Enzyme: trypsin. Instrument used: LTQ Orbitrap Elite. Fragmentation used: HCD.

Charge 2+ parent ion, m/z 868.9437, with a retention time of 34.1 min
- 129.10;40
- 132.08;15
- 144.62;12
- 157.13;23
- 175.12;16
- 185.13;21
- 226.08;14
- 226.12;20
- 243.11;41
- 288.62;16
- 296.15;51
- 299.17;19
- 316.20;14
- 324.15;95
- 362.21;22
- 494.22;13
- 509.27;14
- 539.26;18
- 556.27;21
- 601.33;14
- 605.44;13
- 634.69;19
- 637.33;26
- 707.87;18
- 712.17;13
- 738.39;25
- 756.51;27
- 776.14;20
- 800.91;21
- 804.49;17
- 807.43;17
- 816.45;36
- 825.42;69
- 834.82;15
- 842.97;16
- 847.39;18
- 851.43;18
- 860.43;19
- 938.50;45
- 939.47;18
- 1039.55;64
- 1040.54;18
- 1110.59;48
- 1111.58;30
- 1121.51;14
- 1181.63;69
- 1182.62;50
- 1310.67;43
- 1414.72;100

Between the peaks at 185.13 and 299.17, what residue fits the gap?
A gap of 114.04 fits asparagine (N), residue mass 114.04.

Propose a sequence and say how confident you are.
ALNQEAATLSTQFTNK
Probability: 0.99

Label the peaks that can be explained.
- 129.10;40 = y1-H2O
- 132.08;15 = ?
- 144.62;12 = ?
- 157.13;23 = a2
- 175.12;16 = ?
- 185.13;21 = b2
- 226.08;14 = ?
- 226.12;20 = ?
- 243.11;41 = ?
- 288.62;16 = ?
- 296.15;51 = ?
- 299.17;19 = b3
- 316.20;14 = ?
- 324.15;95 = ?
- 362.21;22 = y3
- 494.22;13 = ?
- 509.27;14 = y4
- 539.26;18 = b5-NH3
- 556.27;21 = b5
- 601.33;14 = ?
- 605.44;13 = ?
- 634.69;19 = ?
- 637.33;26 = y5
- 707.87;18 = ?
- 712.17;13 = ?
- 738.39;25 = y6
- 756.51;27 = ?
- 776.14;20 = ?
- 800.91;21 = ?
- 804.49;17 = ?
- 807.43;17 = ?
- 816.45;36 = ?
- 825.42;69 = y7
- 834.82;15 = ?
- 842.97;16 = ?
- 847.39;18 = ?
- 851.43;18 = ?
- 860.43;19 = precursor-NH3++
- 938.50;45 = y8
- 939.47;18 = ?
- 1039.55;64 = y9
- 1040.54;18 = ?
- 1110.59;48 = y10
- 1111.58;30 = ?
- 1121.51;14 = ?
- 1181.63;69 = y11
- 1182.62;50 = ?
- 1310.67;43 = y12
- 1414.72;100 = ?

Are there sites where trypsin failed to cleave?
No.

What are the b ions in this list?
b2, b3 and b5.

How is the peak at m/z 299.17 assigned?
m/z: 299.17 | Ion: b3 | Description: the first 3 residues (ALN), charge 1+